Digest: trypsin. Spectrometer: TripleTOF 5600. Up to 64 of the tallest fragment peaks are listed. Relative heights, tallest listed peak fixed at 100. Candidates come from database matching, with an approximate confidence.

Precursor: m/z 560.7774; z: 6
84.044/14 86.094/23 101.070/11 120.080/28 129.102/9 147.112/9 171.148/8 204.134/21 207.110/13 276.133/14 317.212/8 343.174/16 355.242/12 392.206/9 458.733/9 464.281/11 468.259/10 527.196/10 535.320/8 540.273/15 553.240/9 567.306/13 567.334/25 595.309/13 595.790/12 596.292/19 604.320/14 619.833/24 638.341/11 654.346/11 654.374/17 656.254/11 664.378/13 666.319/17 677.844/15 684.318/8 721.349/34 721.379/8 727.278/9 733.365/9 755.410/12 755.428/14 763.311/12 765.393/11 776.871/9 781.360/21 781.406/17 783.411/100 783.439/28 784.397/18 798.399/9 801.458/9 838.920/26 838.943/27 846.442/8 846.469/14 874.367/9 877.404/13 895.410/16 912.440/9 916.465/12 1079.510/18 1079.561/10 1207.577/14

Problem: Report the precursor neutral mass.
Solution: That works out to 3358.621 Da: (m/z − 1.00728) × 6.

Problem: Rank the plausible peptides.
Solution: VVRPDSELGERPPEDNQSFQYDHEAFLGK (99%)

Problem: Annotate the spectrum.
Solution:
b7: 783.411
y12²⁺: 721.349
Imm-F: 120.080
b15²⁺: 838.920
b5: 567.334
b11²⁺: 619.833
Imm-L/I: 86.094
y2: 204.134
y9: 1079.510
y7-NH3: 784.397
b14²⁺: 781.406
GER internal: 343.174
Imm-E-H2O: 84.044
y10: 1207.577
y6: 664.378
a7: 755.410
y8: 916.465
b3: 355.242
Imm-Q: 101.070
b6: 654.346
y4: 464.281
b7-H2O: 765.393
b9-H2O²⁺: 468.259
y1: 147.112
y8²⁺: 458.733
b7²⁺: 392.206
y1-H2O: 129.102
y13-NH3²⁺: 776.871
y5: 535.320
a2: 171.148